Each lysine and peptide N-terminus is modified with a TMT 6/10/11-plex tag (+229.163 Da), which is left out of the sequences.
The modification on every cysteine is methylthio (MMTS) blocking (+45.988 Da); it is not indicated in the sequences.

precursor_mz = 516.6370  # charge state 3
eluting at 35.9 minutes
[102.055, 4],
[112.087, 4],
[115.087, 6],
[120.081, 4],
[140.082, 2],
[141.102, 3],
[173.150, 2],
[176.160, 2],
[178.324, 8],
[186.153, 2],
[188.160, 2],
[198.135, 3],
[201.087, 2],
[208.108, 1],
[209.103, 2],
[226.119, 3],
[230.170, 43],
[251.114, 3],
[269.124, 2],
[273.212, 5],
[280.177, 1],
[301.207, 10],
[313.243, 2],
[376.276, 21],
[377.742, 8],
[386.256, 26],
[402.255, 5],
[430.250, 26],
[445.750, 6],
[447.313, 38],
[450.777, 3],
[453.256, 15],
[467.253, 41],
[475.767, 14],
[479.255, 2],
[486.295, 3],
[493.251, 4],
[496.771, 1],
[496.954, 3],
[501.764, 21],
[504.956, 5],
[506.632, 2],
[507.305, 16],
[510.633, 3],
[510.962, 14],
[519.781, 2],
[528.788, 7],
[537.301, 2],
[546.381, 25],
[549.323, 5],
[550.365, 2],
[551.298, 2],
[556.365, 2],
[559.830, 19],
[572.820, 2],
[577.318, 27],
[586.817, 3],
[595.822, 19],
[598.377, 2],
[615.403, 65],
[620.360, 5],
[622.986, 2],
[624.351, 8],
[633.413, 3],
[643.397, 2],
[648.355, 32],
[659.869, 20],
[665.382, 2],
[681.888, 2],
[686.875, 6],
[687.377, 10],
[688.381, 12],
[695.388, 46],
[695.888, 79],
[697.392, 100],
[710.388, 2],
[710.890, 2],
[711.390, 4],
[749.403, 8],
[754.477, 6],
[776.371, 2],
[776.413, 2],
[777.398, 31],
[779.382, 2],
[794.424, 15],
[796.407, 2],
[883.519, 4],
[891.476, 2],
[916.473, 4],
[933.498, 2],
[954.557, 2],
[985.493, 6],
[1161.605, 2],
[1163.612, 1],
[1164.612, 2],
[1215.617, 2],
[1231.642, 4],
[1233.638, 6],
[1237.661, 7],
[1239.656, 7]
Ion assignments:
mz,ion
376.276,y1
447.313,y2
546.381,y3
615.403,y4
386.256,y5^2
450.777,y6^2
486.295,y7^2
559.830,y8^2
624.351,y9^2
301.207,b1
430.250,b2
577.318,b3
648.355,b4
777.398,b5
933.498,b6
467.253,b6^2
501.764,b7^2
551.298,b8^2
586.817,b9^2
598.377,y4-NH3
754.477,y5-NH3
377.742,y5-NH3^2
883.519,y6-NH3
954.557,y7-NH3
916.473,b6-NH3
985.493,b7-NH3
493.251,b7-NH3^2
273.212,a1
402.255,a2
549.323,a3
620.360,a4
749.403,a5
510.633,precursor-H2O^3
510.962,precursor-NH3^3
201.087,int. AE
102.055,Imm-E
112.087,Imm-R-NH3
120.081,Imm-F
230.170,whole tag
Possible peptides: {"AEFAERS[Dehydrated]VAK": 0.90}
Modifications: dehydration on S7 | Chemical formula: C64[13C]8H116N16[15N]2O19 | Share of listed intensity explained: 52% | Backbone bonds with an ion: 9 of 9 | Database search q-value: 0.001 | Precursor neutral mass: 1546.889 Da

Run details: The sample was obtained from Mus musculus. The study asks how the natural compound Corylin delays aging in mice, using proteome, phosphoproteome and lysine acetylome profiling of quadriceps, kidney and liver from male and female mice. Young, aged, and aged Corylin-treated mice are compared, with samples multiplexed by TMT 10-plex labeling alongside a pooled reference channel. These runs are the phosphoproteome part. Conditions of this sample: strain: C57BL/6J; material: quadriceps muscle; extract: TiO2 phosphopeptide enrichment (acetyl-lysine flow-through); sex: male; mixed groups: young, aged, aged + Corylin, pooled reference. Proteolytic enzyme: trypsin. For these measurements the instrument was Orbitrap Fusion Lumos.